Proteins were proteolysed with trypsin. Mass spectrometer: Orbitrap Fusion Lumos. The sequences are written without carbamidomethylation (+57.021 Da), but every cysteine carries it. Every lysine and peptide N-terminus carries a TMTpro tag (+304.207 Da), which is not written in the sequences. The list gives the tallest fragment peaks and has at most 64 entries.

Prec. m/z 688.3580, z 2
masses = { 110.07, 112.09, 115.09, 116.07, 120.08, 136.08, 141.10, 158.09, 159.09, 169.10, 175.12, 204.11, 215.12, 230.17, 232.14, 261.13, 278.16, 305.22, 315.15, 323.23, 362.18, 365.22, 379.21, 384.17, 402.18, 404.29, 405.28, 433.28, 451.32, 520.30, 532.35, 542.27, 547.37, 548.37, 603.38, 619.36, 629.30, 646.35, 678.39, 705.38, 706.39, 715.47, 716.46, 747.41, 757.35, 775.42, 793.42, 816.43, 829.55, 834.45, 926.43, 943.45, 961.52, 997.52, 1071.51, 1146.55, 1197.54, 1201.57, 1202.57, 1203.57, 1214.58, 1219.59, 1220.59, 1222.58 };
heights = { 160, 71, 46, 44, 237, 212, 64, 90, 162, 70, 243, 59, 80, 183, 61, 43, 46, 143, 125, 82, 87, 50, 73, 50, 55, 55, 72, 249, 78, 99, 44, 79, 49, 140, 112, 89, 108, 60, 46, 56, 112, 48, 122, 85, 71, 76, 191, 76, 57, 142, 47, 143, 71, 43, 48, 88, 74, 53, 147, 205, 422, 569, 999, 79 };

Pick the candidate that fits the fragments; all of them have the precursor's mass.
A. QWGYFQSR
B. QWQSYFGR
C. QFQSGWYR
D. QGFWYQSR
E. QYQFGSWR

Choice B (QWQSYFGR). Matched fragment ions of the b and y series: 6 for A, 13 for B, 4 for C, 4 for D and 4 for E.

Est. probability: 0.99
Ion assignments:
112.09 imm. R-NH3
120.08 imm. F
136.08 imm. Y
158.09 y1-NH3
159.09 imm. W
175.12 y1
215.12 y2-NH3
232.14 y2
305.22 whole tag
362.18 y3-NH3
379.21 y3
384.17 internal WQS-H2O
402.18 internal WQS
405.28 a1
433.28 b1
542.27 y4
619.36 b2
629.30 y5
747.41 b3
757.35 y6
816.43 b4-H2O
834.45 b4
926.43 y7-NH3
943.45 y7
997.52 b5
1201.57 b7